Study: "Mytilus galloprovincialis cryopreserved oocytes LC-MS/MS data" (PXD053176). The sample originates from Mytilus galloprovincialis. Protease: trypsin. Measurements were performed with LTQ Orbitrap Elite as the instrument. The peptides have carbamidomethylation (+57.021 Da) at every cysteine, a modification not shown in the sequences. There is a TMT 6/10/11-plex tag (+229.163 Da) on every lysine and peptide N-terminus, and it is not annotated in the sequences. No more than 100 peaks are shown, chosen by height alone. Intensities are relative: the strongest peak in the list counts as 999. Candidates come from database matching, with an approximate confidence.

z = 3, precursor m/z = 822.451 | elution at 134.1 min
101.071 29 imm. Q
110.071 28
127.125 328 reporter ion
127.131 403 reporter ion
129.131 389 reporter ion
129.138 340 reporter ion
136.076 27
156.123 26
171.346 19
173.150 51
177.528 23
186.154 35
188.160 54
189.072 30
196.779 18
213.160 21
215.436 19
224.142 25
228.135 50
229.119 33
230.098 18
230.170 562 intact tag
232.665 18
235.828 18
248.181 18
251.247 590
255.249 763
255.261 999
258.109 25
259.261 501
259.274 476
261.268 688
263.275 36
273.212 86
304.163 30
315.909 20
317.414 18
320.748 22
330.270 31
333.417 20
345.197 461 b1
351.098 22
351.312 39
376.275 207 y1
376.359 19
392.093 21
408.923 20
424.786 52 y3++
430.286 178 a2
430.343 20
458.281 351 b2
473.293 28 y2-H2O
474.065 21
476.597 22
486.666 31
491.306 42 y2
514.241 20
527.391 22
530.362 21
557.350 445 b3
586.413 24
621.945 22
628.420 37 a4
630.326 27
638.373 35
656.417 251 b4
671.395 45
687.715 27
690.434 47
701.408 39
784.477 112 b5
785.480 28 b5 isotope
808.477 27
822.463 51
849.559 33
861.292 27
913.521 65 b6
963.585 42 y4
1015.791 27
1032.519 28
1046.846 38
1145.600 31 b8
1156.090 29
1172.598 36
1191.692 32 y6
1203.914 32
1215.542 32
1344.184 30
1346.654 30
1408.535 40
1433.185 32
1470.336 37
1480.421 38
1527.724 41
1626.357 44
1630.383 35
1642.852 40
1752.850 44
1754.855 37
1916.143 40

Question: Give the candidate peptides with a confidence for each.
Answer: DIVVQETMEDIDKDK
Chance of being right: 0.99

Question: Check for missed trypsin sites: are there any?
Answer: Uncut after K13; total 1.

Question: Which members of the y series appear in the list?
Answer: y1, y2, y3, y4 and y6.

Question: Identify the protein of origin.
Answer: Reticulocalbin-3 (MGAL_10B092212B, A0A8B6GTW9), residues 222 to 236.

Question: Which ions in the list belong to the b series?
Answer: b1, b2, b3, b4, b5, b6 and b8.